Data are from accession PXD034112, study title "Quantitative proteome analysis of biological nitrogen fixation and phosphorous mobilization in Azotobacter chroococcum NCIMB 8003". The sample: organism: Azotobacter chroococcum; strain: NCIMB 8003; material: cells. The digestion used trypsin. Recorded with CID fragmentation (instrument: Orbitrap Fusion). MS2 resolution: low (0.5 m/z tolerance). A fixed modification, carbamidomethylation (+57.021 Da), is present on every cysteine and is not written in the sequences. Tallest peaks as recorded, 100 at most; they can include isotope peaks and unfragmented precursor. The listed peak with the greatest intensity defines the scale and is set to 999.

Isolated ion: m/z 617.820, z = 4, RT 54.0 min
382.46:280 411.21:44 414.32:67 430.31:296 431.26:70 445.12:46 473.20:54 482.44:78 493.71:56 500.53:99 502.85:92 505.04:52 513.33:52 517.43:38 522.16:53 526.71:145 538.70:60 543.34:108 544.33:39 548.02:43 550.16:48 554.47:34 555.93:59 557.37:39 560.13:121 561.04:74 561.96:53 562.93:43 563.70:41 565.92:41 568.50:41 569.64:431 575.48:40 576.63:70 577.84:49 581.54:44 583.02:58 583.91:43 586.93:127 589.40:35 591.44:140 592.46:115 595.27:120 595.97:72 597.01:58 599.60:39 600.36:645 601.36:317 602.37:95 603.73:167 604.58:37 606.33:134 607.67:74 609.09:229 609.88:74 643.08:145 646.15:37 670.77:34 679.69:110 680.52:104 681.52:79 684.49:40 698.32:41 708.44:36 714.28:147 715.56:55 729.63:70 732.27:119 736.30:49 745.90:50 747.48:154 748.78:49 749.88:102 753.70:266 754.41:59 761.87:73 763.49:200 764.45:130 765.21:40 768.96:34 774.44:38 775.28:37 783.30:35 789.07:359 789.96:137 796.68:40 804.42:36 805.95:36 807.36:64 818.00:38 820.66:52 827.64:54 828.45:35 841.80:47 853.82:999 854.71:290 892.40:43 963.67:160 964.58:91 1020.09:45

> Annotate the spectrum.
430.31 -> y4, 543.34 -> y5 +L, 600.36 -> y6 +G, 763.49 -> y7 +Y, 382.46 -> y7++, 804.42 -> b6, 753.70 -> b12++, 502.85 -> b12+++, 789.07 -> b13++ +A, 853.82 -> b14++ +E, 569.64 -> b14+++, 963.67 -> y9 or b16++, 431.26 -> y4 13C, 544.33 -> y5 13C, 601.36 -> y6 13C

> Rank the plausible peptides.
M(+15.99)NLHEYQGKQLFAEYGLPVSK (near certain)

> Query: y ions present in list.
y4, y5, y6 and y7.

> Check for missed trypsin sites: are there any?
The number of missed sites is 1: after K9.

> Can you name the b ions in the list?
b6, b12, b13 and b14.

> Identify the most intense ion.
m/z 853.82 is labelled b14++, which refers to the first 14 residues (MNLHEYQGKQLFAE), charge 2+.